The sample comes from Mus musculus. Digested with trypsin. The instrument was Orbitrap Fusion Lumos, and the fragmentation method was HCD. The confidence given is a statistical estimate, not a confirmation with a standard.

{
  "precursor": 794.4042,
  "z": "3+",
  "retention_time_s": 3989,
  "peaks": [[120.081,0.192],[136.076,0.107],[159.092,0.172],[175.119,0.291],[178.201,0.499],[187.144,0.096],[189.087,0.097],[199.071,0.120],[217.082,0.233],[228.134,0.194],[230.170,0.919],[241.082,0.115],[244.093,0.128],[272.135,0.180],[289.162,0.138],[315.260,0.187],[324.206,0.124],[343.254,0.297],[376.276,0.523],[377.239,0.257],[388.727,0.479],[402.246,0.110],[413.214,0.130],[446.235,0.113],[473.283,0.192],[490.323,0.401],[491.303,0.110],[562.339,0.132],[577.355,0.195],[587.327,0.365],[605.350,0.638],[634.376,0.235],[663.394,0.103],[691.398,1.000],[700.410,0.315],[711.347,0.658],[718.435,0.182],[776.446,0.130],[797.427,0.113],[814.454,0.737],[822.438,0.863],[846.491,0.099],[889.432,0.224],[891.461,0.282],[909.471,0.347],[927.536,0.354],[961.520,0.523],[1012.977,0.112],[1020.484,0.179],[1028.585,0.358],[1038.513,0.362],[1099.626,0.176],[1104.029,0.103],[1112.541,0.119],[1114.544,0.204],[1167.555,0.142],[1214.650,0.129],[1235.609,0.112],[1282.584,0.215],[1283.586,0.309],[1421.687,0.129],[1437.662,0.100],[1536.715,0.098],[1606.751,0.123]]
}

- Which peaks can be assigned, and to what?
  y1 +R	175.12
y2 +N	289.16
y3 +I	402.25
y4 +A	473.28
y5 +N	587.33
y6 +L	700.41
y7 +N	814.45
y8 +L	927.54
y9 +T	1028.59
y10 +A	1099.63
y11 +D	1214.65
b1 +[+229.1629]-F	377.24
b2 +L	490.32
b3 +S	577.36
b4 +G	634.38
b5 +G	691.40
b6 +M	822.44
b7 +S	909.47
b8 +E	1038.51
b9 +E	1167.56
b10 +D	1282.58
y2-NH3	272.14
y7-NH3	797.43
b7-H2O	891.46
int SE-CO	189.09
int SE-H2O	199.07
int SE	217.08
int LN	228.13
int NLNA	413.21
immonium F	120.08
cleaved tag	230.17
b10 isotope	1283.59

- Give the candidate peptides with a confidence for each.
  [+229.1629]-FLSGGMSEEDATLNLNAINR (confidence 99%)